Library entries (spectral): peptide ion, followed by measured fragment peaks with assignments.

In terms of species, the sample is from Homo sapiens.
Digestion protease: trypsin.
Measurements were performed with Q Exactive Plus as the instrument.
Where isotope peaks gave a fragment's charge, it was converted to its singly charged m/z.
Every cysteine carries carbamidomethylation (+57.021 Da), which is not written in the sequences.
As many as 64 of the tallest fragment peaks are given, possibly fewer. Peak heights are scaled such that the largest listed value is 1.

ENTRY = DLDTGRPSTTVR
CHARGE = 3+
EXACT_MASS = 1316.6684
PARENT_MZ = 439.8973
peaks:
112.087;0.03 [immonium R-NH3]
113.071;0.01
113.107;0.01
115.087;0.04
116.071;0.02
138.092;0.02
141.102;0.06
142.097;0.01
144.066;0.03
155.118;0.01
156.102;0.06
158.093;0.04 [y1-NH3]
159.076;0.01 [internal TG]
172.108;0.01
175.119;0.20 [y1]
183.113;0.10
184.097;0.03
189.087;0.05 [internal ST]
197.104;0.03
201.123;1.00 [a2]
217.082;0.04 [internal DT]
229.118;0.08 [b2]
257.161;0.02 [y2-NH3]
274.187;0.01 [y2]
298.151;0.02
315.177;0.02 [internal TGR]
375.235;0.02 [y3]
430.204;0.03 [internal DTGR]
478.769;0.02 [y9-H2O++]
563.314;0.03 [y5]
616.341;0.01
642.357;0.01 [y6-H2O]
660.367;0.43 [y6]
701.357;0.01
788.381;0.01
798.374;0.02
799.440;0.02 [y7-NH3]
800.421;0.01
816.382;0.04
856.463;0.04 [y8-NH3]
873.490;0.12 [y8]
887.453;0.04
915.447;0.02
930.511;0.09
957.524;0.03
966.512;0.01
974.538;0.64 [y9]
1028.542;0.02
1045.539;0.05
1054.531;0.02
1071.553;0.21 [y10-H2O]
1089.565;0.81 [y10]
1212.635;0.02
Estimated probability: 99%